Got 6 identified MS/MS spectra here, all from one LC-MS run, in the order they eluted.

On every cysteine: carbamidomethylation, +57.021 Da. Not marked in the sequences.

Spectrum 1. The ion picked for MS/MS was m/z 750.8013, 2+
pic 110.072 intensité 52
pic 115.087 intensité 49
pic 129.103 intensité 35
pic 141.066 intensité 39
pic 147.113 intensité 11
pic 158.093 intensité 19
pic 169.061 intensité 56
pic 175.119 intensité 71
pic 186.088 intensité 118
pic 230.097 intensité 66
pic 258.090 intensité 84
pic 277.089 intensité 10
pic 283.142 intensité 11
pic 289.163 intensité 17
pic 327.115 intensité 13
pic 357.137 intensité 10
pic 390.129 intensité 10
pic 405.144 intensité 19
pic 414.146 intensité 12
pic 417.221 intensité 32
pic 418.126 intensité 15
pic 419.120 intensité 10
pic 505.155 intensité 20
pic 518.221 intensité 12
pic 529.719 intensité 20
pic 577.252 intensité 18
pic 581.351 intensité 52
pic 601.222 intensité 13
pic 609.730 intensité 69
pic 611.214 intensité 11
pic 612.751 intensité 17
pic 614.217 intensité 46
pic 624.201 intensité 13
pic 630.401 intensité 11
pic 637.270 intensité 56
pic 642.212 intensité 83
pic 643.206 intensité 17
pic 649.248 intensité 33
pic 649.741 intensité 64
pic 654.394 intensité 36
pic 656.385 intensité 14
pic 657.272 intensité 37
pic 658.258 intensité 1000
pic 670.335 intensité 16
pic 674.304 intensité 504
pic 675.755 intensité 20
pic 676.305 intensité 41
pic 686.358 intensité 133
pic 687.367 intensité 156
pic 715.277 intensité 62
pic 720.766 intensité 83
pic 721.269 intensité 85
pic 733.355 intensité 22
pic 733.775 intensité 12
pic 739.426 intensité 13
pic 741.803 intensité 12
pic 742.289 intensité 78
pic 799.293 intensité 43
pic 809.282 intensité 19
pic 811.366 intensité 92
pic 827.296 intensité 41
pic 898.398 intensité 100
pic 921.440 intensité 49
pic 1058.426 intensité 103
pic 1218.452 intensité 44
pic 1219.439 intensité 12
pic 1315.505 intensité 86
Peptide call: ANPCCSHPCQNR
Match confidence: 0.99
Error: +4.3 ppm
Protein: Prostaglandin G/H synthase 2 (PTGS2, P35354)
Residues: 18-29
Stretches of unproven order: none
Fragment ions: 175.119 y1; 289.163 y2; 417.221 y3; 577.252 y4; 674.304 y5; 811.366 y6; 898.398 y7; 1058.426 y8; 529.719 y8^2; 1218.452 y9; 609.730 y9^2; 1315.505 y10; 658.258 y10^2; 715.277 y11^2; 186.088 b2; 283.142 b3; 827.296 b7; 414.146 b7^2; 657.272 y5-NH3; 601.222 y9-NH3^2; 649.248 y10-H2O^2; 649.741 y10-NH3^2; 169.061 b2-NH3; 809.282 b7-H2O; 405.144 b7-H2O^2; 158.093 a2; 741.803 prec-H2O^2; 742.289 prec-NH3^2; 230.097 int PC-CO; 258.090 int PC; 505.155 int PCCS; 642.212 int PCCSH; 110.072 immonium H

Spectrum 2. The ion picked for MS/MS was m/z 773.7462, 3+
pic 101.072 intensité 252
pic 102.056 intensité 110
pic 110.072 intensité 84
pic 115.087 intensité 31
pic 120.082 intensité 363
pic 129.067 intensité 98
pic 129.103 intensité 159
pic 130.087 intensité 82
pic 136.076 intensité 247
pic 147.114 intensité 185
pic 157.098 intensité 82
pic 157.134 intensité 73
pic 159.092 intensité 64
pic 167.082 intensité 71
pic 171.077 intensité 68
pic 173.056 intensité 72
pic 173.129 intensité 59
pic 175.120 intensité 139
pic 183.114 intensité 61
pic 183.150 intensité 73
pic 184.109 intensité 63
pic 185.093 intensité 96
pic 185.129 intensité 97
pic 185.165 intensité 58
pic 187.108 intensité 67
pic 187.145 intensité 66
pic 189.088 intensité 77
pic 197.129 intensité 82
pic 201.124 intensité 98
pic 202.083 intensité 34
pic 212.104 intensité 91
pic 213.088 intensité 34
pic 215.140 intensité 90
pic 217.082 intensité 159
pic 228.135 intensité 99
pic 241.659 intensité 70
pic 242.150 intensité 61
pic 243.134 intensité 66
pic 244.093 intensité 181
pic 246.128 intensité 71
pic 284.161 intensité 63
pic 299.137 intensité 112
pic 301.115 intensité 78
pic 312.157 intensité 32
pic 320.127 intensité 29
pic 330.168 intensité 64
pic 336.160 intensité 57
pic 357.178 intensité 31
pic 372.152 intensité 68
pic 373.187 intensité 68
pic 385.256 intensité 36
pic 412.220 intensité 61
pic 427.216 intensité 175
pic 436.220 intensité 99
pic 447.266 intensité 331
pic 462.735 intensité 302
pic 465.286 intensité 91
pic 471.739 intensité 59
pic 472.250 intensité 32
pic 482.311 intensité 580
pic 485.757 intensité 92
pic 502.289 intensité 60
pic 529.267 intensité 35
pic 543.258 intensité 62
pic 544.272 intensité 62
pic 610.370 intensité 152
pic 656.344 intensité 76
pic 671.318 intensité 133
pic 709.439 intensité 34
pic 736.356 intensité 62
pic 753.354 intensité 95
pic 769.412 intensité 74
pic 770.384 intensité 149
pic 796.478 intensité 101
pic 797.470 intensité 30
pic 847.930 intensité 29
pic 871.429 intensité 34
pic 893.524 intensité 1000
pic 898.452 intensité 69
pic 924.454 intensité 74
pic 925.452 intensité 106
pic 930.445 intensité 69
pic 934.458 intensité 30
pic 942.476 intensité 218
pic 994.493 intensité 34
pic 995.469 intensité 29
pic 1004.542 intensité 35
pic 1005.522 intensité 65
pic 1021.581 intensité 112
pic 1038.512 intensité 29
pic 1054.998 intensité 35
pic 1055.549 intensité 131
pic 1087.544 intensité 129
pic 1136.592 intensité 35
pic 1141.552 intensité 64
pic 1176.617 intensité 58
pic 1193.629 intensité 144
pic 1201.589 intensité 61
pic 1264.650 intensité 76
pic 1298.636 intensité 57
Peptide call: PNSPFQVTALAGDQPSVQPPLR
Match confidence: 0.99
Error: +6.4 ppm
Protein: Filamin-A (FLNA, P21333)
Residues: 1732-1753
Stretches of unproven order: P1-N2, P4-F5, G12-D13, P20-L21
Fragment ions: 175.120 y1; 385.256 y3; 482.311 y4; 241.659 y4^2; 610.370 y5; 709.439 y6; 796.478 y7; 893.524 y8; 447.266 y8^2; 1021.581 y9; 1193.629 y11; 212.104 b2; 299.137 b3; 543.258 b5; 671.318 b6; 770.384 b7; 871.429 b8; 942.476 b9; 1055.549 b10; 1298.636 b13; 465.286 y4-NH3; 502.289 y9-H2O^2; 1176.617 y11-NH3; 753.354 b7-NH3; 924.454 b9-H2O; 925.452 b9-NH3; 184.109 a2; 129.067 int AG; 157.098 int SP-CO; 157.134 int AL-CO; 167.082 int SP-H2O; 173.056 int GD; 173.129 int VT-CO; 183.114 int VT-H2O; 185.093 int SP; 185.129 int AL; 187.108 int SV; 201.124 int VT; 202.083 int NS; 228.135 int QV; 242.150 int LAG; 244.093 int DQ; 284.161 int PSV; 301.115 int GDQ; 357.178 int LAGD; 372.152 int AGDQ; 373.187 int PFQ; 412.220 int QPSV; 101.072 immonium Q; 120.082 immonium F

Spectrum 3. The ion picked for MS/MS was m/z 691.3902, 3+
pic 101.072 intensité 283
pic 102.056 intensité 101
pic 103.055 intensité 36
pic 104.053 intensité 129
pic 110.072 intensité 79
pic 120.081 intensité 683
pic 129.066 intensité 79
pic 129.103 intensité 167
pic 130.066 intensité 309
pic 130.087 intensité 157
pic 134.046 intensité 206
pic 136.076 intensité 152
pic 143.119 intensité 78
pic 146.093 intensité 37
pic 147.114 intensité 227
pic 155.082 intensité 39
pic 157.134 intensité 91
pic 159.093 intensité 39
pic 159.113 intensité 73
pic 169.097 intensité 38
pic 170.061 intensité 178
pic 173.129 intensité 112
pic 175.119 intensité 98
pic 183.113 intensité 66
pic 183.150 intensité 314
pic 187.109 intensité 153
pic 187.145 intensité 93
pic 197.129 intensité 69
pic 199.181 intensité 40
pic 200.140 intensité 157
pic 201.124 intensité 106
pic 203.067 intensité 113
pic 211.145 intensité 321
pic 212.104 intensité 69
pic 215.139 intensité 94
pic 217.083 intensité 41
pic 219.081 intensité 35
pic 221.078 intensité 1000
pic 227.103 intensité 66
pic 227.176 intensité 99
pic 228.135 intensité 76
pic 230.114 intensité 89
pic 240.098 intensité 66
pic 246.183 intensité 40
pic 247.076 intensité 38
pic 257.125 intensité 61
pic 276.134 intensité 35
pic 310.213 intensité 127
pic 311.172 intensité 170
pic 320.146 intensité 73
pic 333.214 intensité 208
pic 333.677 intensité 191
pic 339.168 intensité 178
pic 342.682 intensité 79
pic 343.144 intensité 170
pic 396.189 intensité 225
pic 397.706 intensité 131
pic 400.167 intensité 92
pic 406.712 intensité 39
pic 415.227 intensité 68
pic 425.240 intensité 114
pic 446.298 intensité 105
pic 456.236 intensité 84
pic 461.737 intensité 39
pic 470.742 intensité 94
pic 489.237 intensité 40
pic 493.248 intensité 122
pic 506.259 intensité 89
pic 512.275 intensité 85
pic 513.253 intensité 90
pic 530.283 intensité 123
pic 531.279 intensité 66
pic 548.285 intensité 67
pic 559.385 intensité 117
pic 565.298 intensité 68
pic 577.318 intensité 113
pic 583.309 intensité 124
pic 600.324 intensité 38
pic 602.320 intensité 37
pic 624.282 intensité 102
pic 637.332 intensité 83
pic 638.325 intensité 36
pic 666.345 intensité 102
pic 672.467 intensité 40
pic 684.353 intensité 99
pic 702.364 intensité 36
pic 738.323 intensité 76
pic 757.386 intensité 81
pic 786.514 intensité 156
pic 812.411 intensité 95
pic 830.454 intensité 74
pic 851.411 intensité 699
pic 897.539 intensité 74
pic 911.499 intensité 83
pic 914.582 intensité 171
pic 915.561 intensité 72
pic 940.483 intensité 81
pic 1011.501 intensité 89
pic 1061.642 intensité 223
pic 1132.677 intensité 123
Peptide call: PLVDSATQQAFQNLLLSVK
Match confidence: 0.99
Error: +8.4 ppm
Protein: Epiplakin (EPPK1, P58107)
Residues: 804-822
Stretches of unproven order: P1-L2
Fragment ions: 147.114 y1; 246.183 y2; 333.214 y3; 446.298 y4; 559.385 y5; 672.467 y6; 786.514 y7; 914.582 y8; 1061.642 y9; 1132.677 y10; 211.145 b2; 310.213 b3; 425.240 b4; 512.275 b5; 583.309 b6; 684.353 b7; 812.411 b8; 940.483 b9; 1011.501 b10; 129.103 y1-H2O; 130.087 y1-NH3; 215.139 y4-NH3^2; 897.539 y8-NH3; 565.298 b6-H2O; 666.345 b7-H2O; 183.150 a2; 101.072 immonium Q; 120.081 immonium F

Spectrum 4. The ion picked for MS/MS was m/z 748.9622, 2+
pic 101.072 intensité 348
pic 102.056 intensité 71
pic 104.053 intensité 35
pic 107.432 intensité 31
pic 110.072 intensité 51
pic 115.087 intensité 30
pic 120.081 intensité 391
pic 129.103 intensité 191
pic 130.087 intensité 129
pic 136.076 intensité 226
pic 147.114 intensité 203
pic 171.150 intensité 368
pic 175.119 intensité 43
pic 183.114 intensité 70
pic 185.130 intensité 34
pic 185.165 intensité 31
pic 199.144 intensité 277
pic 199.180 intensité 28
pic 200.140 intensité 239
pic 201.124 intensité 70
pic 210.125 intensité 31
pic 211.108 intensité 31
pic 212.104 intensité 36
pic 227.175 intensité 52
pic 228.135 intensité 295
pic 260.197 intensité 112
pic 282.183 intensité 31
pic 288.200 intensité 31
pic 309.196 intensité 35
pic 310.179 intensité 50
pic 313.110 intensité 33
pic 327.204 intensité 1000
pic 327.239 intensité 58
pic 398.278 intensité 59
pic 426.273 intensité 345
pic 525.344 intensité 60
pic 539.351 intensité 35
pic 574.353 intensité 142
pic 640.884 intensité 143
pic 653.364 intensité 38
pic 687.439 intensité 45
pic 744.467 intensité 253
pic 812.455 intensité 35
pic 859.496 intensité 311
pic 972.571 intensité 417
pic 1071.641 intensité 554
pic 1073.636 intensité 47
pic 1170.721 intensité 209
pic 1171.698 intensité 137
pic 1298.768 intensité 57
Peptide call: VVQVVLDGLSNILK
Match confidence: 0.99
Error: +8.3 ppm
Protein: Importin subunit alpha-3 (KPNA4, O00629)
Residues: 427-440
Stretches of unproven order: S10-I12
Fragment ions: 147.114 y1; 260.197 y2; 574.353 y5; 687.439 y6; 744.467 y7; 859.496 y8; 972.571 y9; 1071.641 y10; 1170.721 y11; 1298.768 y12; 199.144 b2; 327.204 b3; 426.273 b4; 525.344 b5; 129.103 y1-H2O; 130.087 y1-NH3; 640.884 y12-H2O^2; 309.196 b3-H2O; 310.179 b3-NH3; 171.150 a2; 398.278 a4; 183.114 int LS-H2O; 199.180 int IL-CO; 200.140 int VQ-CO; 201.124 int LS; 227.175 int IL; 228.135 int VQ; 101.072 immonium Q

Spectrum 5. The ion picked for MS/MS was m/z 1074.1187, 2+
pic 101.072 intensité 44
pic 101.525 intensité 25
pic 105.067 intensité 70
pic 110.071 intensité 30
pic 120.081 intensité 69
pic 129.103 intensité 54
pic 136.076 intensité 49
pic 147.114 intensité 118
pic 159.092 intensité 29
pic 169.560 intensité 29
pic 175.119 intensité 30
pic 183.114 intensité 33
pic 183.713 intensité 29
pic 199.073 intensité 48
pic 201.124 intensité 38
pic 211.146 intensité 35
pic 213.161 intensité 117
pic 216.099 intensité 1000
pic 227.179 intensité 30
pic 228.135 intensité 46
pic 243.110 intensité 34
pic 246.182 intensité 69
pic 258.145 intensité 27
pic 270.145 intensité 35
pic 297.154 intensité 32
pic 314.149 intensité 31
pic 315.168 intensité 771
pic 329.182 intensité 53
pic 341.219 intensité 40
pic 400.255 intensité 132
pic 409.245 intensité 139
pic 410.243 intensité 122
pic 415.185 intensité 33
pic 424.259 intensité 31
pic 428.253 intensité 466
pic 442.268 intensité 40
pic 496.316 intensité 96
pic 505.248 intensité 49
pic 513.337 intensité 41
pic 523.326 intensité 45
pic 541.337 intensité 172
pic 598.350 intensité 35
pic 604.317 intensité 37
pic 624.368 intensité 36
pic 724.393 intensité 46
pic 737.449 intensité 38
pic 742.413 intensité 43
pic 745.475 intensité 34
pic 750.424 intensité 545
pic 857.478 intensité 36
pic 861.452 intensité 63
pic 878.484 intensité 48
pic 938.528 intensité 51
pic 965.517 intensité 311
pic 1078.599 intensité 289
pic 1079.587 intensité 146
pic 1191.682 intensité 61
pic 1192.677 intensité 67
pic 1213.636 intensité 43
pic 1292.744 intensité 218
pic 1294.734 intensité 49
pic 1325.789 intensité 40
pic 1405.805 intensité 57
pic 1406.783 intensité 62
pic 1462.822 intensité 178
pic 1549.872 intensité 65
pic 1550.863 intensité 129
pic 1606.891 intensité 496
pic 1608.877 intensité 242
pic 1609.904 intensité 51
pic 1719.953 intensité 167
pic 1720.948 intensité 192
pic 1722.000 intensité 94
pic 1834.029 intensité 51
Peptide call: SQVLLGSGLTILSQPLMYVK
Match confidence: 0.99
Error: +7.3 ppm
Protein: Mitochondrial carrier homolog 2 (MTCH2, Q9Y6C9)
Residues: 6-25
Stretches of unproven order: S1-Q2, S7-G8, P15-M17
Fragment ions: 147.114 y1; 246.182 y2; 409.245 y3; 750.424 y6; 878.484 y7; 965.517 y8; 1078.599 y9; 1191.682 y10; 1292.744 y11; 1405.805 y12; 1549.872 y14; 1606.891 y15; 216.099 b2; 315.168 b3; 428.253 b4; 541.337 b5; 742.413 b8; 129.103 y1-H2O; 861.452 y7-NH3; 199.073 b2-NH3; 297.154 b3-H2O; 410.243 b4-H2O; 523.326 b5-H2O; 938.528 b10-H2O; 400.255 a4; 183.114 int LS-H2O; 201.124 int LS; 211.146 int PL; 213.161 int VL; 227.179 int LL; 228.135 int QV; 258.145 int LGS; 329.182 int LSQ; 341.219 int QVL; 442.268 int ILSQ; 505.248 int PLMY; 604.317 int PLMYV; 101.072 immonium Q; 136.076 immonium Y; 1192.677 y10 isotope

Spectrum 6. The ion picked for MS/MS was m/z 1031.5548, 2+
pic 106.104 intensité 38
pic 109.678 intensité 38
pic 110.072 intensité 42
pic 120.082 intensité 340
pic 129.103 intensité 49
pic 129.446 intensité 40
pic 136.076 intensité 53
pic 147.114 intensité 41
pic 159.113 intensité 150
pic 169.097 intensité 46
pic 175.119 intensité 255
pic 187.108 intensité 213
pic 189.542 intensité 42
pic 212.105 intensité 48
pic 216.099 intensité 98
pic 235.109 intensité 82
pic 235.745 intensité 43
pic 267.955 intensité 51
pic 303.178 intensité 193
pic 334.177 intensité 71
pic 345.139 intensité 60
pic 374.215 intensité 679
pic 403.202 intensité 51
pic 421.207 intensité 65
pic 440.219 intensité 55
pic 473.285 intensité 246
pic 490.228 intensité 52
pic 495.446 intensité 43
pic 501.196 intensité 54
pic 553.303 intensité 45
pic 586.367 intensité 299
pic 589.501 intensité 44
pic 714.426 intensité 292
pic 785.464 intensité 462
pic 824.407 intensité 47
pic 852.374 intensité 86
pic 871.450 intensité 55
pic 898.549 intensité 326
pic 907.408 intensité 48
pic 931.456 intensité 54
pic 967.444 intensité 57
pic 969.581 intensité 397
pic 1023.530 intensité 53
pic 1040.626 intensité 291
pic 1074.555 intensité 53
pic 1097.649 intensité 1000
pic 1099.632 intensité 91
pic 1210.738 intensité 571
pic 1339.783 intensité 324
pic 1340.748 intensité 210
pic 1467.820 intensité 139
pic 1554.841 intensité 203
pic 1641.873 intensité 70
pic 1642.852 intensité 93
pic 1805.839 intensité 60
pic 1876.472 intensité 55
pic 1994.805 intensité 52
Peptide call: SVFSSSQELGAALAQLVAQR
Match confidence: 0.99
Error: +4.6 ppm
Protein: 6-phosphogluconolactonase (PGLS, O95336)
Residues: 10-29
Stretches of unproven order: S1-V2
Fragment ions: 175.119 y1; 303.178 y2; 374.215 y3; 473.285 y4; 586.367 y5; 714.426 y6; 785.464 y7; 898.549 y8; 969.581 y9; 1040.626 y10; 1097.649 y11; 1210.738 y12; 1339.783 y13; 1467.820 y14; 1641.873 y16; 187.108 b2; 334.177 b3; 421.207 b4; 852.374 b8; 169.097 b2-H2O; 403.202 b4-H2O; 490.228 b5-H2O; 159.113 a2; 216.099 int SQ; 235.109 int FS; 345.139 int SQE; 120.082 immonium F

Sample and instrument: The sample is from Homo sapiens. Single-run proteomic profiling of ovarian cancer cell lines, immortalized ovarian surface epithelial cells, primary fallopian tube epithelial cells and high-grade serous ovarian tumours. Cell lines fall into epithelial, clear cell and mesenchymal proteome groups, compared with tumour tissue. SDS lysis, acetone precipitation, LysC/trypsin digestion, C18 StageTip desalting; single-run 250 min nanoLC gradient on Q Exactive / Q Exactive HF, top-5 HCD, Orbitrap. Sample conditions: material: cell line; clinical group: cervical cancer; strain: ME180C13. The experiment used HCD for fragmentation.